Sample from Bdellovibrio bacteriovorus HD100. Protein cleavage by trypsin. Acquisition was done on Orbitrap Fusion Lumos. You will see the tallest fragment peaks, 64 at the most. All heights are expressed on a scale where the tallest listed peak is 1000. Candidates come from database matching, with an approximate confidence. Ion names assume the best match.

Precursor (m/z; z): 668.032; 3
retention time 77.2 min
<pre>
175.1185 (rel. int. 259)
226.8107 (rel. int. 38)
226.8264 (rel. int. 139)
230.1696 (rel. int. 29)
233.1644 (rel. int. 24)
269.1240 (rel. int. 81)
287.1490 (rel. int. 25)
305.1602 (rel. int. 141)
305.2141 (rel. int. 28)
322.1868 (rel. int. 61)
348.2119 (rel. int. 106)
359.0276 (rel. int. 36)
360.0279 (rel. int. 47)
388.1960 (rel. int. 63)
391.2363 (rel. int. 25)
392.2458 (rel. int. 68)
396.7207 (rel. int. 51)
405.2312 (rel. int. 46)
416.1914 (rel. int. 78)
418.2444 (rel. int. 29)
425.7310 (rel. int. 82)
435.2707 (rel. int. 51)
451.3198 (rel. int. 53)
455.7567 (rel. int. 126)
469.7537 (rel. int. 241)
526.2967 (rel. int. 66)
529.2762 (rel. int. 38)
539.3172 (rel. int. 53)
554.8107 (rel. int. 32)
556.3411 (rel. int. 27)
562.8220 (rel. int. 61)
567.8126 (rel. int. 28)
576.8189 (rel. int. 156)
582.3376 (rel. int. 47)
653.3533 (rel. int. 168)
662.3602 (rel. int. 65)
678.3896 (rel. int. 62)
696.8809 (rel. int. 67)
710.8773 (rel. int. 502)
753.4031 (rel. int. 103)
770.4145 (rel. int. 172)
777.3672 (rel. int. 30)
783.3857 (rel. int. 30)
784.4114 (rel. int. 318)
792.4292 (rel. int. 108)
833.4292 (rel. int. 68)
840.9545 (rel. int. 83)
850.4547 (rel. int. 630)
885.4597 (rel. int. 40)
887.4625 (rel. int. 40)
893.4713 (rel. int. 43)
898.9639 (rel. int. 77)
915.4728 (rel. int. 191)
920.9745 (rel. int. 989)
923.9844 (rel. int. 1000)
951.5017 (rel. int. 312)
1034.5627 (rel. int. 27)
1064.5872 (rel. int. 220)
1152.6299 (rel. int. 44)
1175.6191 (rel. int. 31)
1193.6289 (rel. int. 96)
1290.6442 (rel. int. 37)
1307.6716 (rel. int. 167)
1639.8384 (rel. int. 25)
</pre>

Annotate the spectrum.
175.1185 = y1; 322.1868 = y2; 435.2707 = y3; 582.3376 = y4; 753.4031 = y6; 850.4547 = y7; 425.7310 = y7++; 951.5017 = y8; 1064.5872 = y9; 1193.6289 = y10; 1307.6716 = y11; 392.2458 = b1; 539.3172 = b2; 348.2119 = b3++; 405.2312 = b4++; 469.7537 = b5++; 526.2967 = b6++; 1152.6299 = b7; 576.8189 = b7++; 710.8773 = b10++; 784.4114 = b11++; 840.9545 = b12++; 305.1602 = y2-NH3; 418.2444 = y3-NH3; 833.4292 = y7-NH3; 1175.6191 = y10-H2O; 1290.6442 = y11-NH3; 678.3896 = b3-NH3; 792.4292 = b4-NH3; 396.7207 = b4-NH3++; 1034.5627 = b6-NH3; 567.8126 = b7-H2O++; 662.3602 = parent-NH3+++; 269.1240 = PGN internal; 416.1914 = PGNF internal; 529.2762 = PGNFI internal; 305.2141 = intact tag

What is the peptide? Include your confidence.
[TMTpro]-SFRNEITPGNFIFR [confident, 99%]

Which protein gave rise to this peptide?
Glycine--tRNA ligase (glyQS, Q6MNT9), residues 181 to 194.

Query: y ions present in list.
y1, y2, y3, y4, y6, y7, y8, y9, y10 and y11.

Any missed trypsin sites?
1; cleavage was missed after R3.